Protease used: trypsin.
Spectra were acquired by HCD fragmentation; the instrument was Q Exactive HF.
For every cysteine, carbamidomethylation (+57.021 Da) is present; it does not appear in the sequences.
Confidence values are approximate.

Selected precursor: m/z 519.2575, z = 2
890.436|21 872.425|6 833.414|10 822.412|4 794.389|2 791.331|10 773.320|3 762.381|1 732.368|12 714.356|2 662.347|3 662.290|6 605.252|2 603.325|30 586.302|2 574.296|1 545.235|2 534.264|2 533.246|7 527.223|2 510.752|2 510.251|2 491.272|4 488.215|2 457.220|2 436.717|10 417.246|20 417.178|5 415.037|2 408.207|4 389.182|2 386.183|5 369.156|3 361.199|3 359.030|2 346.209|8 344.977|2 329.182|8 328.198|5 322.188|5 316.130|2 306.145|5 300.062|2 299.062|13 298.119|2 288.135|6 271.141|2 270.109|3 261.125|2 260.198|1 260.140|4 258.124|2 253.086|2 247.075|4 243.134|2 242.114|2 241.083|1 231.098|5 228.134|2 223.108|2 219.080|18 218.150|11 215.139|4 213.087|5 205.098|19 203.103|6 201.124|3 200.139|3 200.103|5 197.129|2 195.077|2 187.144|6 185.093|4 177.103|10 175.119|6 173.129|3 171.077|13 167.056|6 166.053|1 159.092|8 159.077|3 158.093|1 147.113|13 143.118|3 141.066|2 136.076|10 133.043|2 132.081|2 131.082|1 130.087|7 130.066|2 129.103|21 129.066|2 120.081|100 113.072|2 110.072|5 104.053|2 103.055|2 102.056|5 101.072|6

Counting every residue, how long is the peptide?
The peptide has 9 residues.

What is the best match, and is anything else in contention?
FGTEWAQAK
How sure: almost certain, 99%

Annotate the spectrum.
- 101.072: immonium Q
- 102.056: immonium E
- 120.081: immonium F
- 129.103: y1-H2O
- 130.087: y1-NH3
- 131.082: int(GT-CO)
- 141.066: int(GT-H2O)
- 147.113: y1
- 159.077: int(GT)
- 159.092: immonium W
- 177.103: a2
- 200.103: int(AQ)
- 200.139: y2-H2O
- 201.124: y2-NH3
- 203.103: int(TE-CO)
- 205.098: b2
- 213.087: int(TE-H2O)
- 218.150: y2
- 231.098: int(TE)
- 258.124: int(WA)
- 271.141: int(AQA)
- 288.135: b3-H2O
- 298.119: int(EW-H2O)
- 306.145: b3
- 316.130: int(EW)
- 328.198: y3-H2O
- 329.182: y3-NH3
- 346.209: y3
- 386.183: int(WAQ)
- 408.207: y7-H2O++
- 417.178: b4-H2O
- 417.246: y4
- 436.717: y8-H2O++
- 457.220: int(WAQA)
- 488.215: int(TEWA)
- 510.251: prec-H2O++
- 510.752: prec-H2O++ iso1
- 586.302: y5-NH3
- 603.325: y5
- 714.356: y6-H2O
- 732.368: y6
- 833.414: y7
- 872.425: y8-H2O
- 890.436: y8

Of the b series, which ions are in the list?
b2 and b3.